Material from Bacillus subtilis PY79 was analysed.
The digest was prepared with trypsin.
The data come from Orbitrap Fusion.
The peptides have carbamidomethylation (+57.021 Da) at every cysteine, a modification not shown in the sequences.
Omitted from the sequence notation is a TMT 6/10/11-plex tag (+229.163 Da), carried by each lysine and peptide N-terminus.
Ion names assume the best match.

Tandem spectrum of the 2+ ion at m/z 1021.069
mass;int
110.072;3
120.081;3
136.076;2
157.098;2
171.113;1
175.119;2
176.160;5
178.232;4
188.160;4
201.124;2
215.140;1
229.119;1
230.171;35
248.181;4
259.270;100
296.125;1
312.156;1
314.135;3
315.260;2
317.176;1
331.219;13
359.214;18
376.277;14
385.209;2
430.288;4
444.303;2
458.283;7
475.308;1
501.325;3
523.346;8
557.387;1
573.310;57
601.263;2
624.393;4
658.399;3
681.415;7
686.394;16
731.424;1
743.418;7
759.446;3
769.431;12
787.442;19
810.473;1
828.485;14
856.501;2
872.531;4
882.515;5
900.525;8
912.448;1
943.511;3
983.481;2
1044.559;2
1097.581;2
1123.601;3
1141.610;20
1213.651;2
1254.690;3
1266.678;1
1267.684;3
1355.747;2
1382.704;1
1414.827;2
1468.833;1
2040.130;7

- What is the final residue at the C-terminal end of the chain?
  Lysine, K.

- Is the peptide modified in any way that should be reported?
  No, there is none to report.

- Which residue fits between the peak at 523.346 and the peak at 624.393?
  The distance between the peaks is 101.047, which fits the residue mass of threonine (T), 101.048.

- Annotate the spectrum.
  120.081 = imm. F; 201.124 = internal DI-CO; 215.140 = internal IT; 229.119 = internal DI; 230.171 = intact tag; 296.125 = internal PTD-H2O; 314.135 = internal PTD; 331.219 = a1; 359.214 = b1; 376.277 = y1; 430.288 = a2; 458.283 = b2; 523.346 = y2; 573.310 = b3; 624.393 = y3; 658.399 = a4; 681.415 = y4; 686.394 = b4; 759.446 = a5; 769.431 = b5-H2O; 787.442 = b5; 810.473 = y5-H2O; 828.485 = y5; 872.531 = a6; 882.515 = b6-H2O; 900.525 = b6; 943.511 = y6; 1044.559 = y7; 1123.601 = y8-H2O; 1141.610 = y8; 1213.651 = b9; 1254.690 = y9; 1355.747 = y10; 1468.833 = y11

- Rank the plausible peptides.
  EVDITLPTDFGTFK
ID confidence: 99%
Other possibilities: none found